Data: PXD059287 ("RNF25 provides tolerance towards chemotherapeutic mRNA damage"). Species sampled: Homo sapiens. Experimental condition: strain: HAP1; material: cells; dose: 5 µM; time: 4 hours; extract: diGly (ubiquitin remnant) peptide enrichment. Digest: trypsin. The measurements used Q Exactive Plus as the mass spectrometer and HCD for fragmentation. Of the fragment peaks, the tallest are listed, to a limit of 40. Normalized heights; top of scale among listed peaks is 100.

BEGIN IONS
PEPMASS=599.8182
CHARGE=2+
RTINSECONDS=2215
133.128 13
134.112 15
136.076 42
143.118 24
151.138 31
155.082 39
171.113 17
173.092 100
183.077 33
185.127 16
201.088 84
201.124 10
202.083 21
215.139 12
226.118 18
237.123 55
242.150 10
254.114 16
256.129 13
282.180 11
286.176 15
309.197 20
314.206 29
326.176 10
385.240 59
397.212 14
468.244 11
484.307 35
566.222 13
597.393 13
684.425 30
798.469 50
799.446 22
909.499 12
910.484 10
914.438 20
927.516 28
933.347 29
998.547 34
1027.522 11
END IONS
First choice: EAAENSLVAYK(+4), probability 99%
Molecular formula: C52H79[2H]4N13O19
Monoisotopic mass: 1197.6179 Da
Bond coverage: 9 of 10
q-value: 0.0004
Measured neutral mass: 1197.622 Da
Residues the ladder does not order: E1-A2
Fragment assignments:
133.128,y1-18
134.112,y1-17
136.076,immonium Y
143.118,internal VA-28
151.138,y1
171.113,internal VA
173.092,a2
183.077,b2-18
201.088,b2
201.124,internal SL
202.083,internal NS
254.114,b3-18
314.206,y2
385.240,y3
484.307,y4
597.393,y5
684.425,y6
798.469,y7
909.499,y8-18
910.484,y8-17
927.516,y8
998.547,y9